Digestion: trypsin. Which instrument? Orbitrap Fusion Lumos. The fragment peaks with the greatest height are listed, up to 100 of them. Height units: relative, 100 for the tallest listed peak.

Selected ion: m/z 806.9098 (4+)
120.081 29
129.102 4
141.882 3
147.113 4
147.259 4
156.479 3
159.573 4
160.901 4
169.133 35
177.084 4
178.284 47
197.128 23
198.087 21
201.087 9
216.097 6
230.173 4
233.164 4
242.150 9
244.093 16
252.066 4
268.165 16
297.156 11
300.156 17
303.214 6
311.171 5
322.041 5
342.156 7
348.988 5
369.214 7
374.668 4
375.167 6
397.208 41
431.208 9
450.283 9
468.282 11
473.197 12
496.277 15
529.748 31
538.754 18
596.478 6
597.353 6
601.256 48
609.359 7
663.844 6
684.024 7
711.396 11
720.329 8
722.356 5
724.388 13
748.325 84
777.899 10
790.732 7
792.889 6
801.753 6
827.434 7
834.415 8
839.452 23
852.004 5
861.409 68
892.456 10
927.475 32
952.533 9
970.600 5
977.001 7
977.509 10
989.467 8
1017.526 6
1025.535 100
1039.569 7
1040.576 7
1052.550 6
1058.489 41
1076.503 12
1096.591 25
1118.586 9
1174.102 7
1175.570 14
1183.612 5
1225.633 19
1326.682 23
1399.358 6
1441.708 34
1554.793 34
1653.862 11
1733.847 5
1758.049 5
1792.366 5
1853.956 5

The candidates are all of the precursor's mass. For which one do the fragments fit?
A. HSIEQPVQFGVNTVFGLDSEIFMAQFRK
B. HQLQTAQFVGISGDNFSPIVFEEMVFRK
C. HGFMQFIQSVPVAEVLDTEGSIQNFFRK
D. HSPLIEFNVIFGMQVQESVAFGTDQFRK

Answer: C (HGFMQFIQSVPVAEVLDTEGSIQNFFRK).

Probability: 99%
Interpreted peaks:
| m/z | ion |
|---|---|
| 147.11 | y1 |
| 303.21 | y2 |
| 450.28 | y3 |
| 597.35 | y4 |
| 711.40 | y5 |
| 839.45 | y6 |
| 952.53 | y7 |
| 1039.57 | y8 |
| 1096.59 | y9 |
| 1225.63 | y10 |
| 1326.68 | y11 |
| 663.84 | y11 2+ |
| 1441.71 | y12 |
| 1554.79 | y13 |
| 777.90 | y13 2+ |
| 1653.86 | y14 |
| 827.43 | y14 2+ |
| 1853.96 | y16 |
| 927.48 | y16 2+ |
| 977.00 | y17 2+ |
| 1025.54 | y18 2+ |
| 684.02 | y18 3+ |
| 1118.59 | y20 2+ |
| 342.16 | b3 |
| 473.20 | b4 |
| 601.26 | b5 |
| 748.33 | b6 |
| 374.67 | b6 2+ |
| 861.41 | b7 |
| 431.21 | b7 2+ |
| 989.47 | b8 |
| 1076.50 | b9 |
| 538.75 | b9 2+ |
| 1175.57 | b10 |
| 129.10 | y1-H2O |
| 1174.10 | y21-NH3 2+ |
| 1058.49 | b9-H2O |
| 529.75 | b9-H2O 2+ |
| 720.33 | a6 |
| 169.13 | internal VP-CO |
| 197.13 | internal VP |
| 198.09 | internal QS-H2O |
| 201.09 | internal AE |
| 216.10 | internal QS |
| 242.15 | internal IQ |
| 268.17 | internal PVA |
| 300.16 | internal VAE |
| 397.21 | internal PVAE |
| 496.28 | internal PVAEV |
| 609.36 | internal PVAEVL |
| 120.08 | imm(F) |
| 977.51 | y17 2+ 13C |
| 1040.58 | y8 13C |